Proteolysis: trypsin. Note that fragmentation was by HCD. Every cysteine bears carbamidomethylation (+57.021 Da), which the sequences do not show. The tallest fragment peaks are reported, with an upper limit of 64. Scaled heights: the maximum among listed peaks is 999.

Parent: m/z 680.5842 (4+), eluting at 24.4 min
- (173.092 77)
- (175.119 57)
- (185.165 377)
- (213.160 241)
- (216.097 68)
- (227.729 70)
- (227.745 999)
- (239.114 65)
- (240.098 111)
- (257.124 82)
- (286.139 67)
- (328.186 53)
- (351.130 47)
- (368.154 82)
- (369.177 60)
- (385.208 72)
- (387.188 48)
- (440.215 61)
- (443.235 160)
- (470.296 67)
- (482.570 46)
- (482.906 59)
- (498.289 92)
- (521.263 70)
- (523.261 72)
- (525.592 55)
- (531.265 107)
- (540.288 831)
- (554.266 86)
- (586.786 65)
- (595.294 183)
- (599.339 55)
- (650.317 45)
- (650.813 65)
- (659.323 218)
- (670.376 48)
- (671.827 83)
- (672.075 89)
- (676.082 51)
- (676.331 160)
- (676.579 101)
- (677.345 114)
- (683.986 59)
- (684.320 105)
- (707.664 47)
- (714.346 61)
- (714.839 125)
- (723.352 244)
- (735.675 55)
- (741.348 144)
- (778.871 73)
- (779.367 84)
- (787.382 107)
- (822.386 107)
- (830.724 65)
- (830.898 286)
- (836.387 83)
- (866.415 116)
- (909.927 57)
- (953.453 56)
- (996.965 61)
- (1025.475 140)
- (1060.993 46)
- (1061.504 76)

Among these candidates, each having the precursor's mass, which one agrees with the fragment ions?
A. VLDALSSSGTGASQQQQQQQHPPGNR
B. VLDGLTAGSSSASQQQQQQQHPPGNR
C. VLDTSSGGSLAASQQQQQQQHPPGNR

Which one? B, VLDGLTAGSSSASQQQQQQQHPPGNR.

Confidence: 0.99
Assignments:
int. TA: 173.092
y1+: 175.119
a2+: 185.165
b2+: 213.160
int. SQ: 216.097
int. QQ: 257.124
int. LDG: 286.139
b3+: 328.186
b4+: 385.208
int. DGLT: 387.188
y4+: 443.235
a5+: 470.296
y12+++: 482.570
y12+++ isotope: 482.906
b5+: 498.289
y5-NH3+: 523.261
y9++: 531.265
y5+: 540.288
y14+++: 554.266
y10-NH3++: 586.786
y10++: 595.294
b6+: 599.339
y11-NH3++: 650.813
y11++: 659.323
b7+: 670.376
parent-H2O++++: 676.082
parent-NH3++++: 676.331
parent-NH3++++ isotope: 676.579
y6+: 677.345
y19+++: 683.986
y19+++ isotope: 684.320
y20+++: 707.664
y12-NH3++: 714.839
y12++: 723.352
y21+++: 741.348
y13-NH3++: 778.871
y13-NH3++ isotope: 779.367
y13++: 787.382
y14-NH3++: 822.386
y14++: 830.898
y24+++: 836.387
y15++: 866.415
y16++: 909.927
y17++: 953.453
y18++: 996.965
y19++: 1025.475
y20++: 1060.993
y20++ isotope: 1061.504